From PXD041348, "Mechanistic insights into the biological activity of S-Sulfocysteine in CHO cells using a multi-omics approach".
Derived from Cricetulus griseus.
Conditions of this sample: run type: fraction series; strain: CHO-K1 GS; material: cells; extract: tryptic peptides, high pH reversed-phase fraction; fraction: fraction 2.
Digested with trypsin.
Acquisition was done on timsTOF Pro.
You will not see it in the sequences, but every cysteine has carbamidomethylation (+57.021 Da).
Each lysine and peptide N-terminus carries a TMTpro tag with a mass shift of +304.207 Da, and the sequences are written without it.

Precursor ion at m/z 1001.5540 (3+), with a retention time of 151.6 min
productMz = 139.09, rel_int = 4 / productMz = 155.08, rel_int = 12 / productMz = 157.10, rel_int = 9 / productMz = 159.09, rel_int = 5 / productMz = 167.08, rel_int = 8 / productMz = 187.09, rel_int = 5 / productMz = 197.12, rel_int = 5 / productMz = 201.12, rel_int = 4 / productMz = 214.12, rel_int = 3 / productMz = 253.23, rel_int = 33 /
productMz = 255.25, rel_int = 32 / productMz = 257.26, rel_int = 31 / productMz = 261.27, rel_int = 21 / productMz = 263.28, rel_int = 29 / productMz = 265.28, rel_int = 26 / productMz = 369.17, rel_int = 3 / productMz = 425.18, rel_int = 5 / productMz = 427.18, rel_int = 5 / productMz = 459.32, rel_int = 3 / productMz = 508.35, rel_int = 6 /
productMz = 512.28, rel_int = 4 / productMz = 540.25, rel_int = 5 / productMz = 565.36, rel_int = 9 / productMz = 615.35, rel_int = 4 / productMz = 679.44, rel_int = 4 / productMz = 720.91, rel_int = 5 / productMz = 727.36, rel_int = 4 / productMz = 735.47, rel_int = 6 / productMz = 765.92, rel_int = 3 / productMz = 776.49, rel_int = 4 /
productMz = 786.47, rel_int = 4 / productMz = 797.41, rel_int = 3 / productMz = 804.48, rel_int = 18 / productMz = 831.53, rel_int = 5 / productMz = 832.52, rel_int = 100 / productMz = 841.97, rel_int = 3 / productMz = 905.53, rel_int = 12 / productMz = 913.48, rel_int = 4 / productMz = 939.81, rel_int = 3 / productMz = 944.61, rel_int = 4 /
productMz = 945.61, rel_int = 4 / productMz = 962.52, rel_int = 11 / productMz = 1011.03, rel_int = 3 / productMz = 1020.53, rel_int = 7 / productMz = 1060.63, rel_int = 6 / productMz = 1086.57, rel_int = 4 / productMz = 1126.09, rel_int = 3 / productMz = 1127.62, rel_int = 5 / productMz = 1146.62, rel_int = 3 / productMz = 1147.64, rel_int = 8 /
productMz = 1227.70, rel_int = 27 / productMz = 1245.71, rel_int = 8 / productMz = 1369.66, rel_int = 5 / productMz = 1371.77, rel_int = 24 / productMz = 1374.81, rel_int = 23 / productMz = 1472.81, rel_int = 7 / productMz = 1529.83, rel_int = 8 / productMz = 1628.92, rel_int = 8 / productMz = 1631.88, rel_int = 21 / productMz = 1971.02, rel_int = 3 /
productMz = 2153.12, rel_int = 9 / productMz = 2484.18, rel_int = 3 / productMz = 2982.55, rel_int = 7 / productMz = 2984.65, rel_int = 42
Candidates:
1) IEGSITGPSVEVGTPDVDIPGLGGK [confident]
Modified residues: only the fixed ones
Formula: C120[13C]14H222N28[15N]4O44
Calculated mass: 3001.6469 Da
Mass error: -2.2 ppm
Bonds covered: 14 of 24
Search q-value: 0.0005
Observed mass: 3001.640 Da
Peak assignments: int. GP at 155.08; int. SI at 201.12; y2+ at 508.35; y3+ at 565.36; y5+ at 735.47; a5+ at 776.49; b5-H2O+ at 786.47; b5+ at 804.48; y6+ at 832.52; b6+ at 905.53; y7+ at 945.61; y8+ at 1060.63; b9+ at 1146.62; y21-H2O++ at 1147.64; b10-H2O+ at 1227.70; b10+ at 1245.71; y11+ at 1371.77; y12+ at 1472.81; y13+ at 1529.83; y14+ at 1628.92; b14+ at 1631.88; b19-H2O+ at 2153.12